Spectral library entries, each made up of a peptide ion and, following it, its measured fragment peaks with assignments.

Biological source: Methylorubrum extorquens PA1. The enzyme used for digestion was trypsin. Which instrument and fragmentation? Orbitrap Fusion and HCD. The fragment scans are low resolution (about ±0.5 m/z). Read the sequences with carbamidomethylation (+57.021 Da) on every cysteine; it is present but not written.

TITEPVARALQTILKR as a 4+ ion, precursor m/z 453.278
120.11 32
129.07 56
140.15 64
142.11 47
143.18 65
167.96 51
169.10 111
170.08 32
175.21 99 y1
186.36 51
187.12 830 a2
188.16 57
197.24 36 b2-H2O
203.08 258
215.15 74 b2
231.09 100
240.98 38
257.19 42
270.08 32
283.25 144
303.38 36 y2
312.82 56
316.29 71 b3
325.58 184
326.22 41
355.86 60
361.59 45
368.37 72
371.12 38
385.74 35
399.26 39 y3-NH3
410.60 83
416.26 65 y3
417.26 57
418.61 52
424.12 37
435.22 36
441.35 47
447.03 219
449.20 39
450.08 113 y12-H2O^3+
456.11 730 y12^3+
456.94 37
461.09 32
493.08 53
499.41 35
510.58 34
529.47 42 y4
585.59 271 y10^2+
586.33 49
607.73 38
608.41 32
613.27 41
628.46 43
630.46 108 y5
634.94 158 y11^2+
635.66 130
674.83 90 y12-H2O^2+ or y12-NH3^2+
675.63 34
683.39 738 y12^2+
684.00 999
748.37 34
1191.86 34
1192.89 50
Confidence: very high, 99%